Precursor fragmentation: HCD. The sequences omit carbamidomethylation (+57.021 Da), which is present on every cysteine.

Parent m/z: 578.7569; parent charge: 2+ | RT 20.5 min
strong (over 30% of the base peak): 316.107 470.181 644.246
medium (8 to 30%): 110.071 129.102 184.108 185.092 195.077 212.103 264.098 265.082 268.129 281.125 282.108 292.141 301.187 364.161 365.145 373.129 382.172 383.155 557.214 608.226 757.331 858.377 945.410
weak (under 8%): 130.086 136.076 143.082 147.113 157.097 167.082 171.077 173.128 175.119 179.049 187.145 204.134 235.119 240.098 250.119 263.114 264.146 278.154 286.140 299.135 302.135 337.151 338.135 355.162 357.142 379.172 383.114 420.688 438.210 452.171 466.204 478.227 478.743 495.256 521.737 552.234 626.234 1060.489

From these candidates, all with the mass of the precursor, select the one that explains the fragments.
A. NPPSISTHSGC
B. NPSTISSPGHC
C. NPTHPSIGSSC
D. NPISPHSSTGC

B, that is, NPSTISSPGHC. A count of matched b and y ions gives 4 for A, 13 for B, 4 for C and 4 for D.

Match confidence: 0.99
Fragment ions: [(470.181, "y4"), (644.246, "y6"), (316.107, "y2"), (557.214, "y5"), (212.103, "b2"), (858.377, "y8"), (110.071, "immonium H"), (757.331, "y7"), (195.077, "b2-17"), (945.410, "y9"), (292.141, "int(PGH)"), (282.108, "b3-17"), (184.108, "a2"), (373.129, "y3"), (382.172, "b4-18"), (268.129, "int(PST-18)"), (281.125, "b3-18"), (185.092, "int(PS)"), (383.155, "b4-17"), (379.172, "y7(2+)"), (179.049, "y1"), (157.097, "int(PS-28)"), (452.171, "y4-18"), (299.135, "b3"), (626.234, "y6-18"), (286.140, "int(PST)"), (521.737, "y10(2+)"), (167.082, "int(PS-18)"), (420.688, "y8-18(2+)"), (495.256, "b5-18")]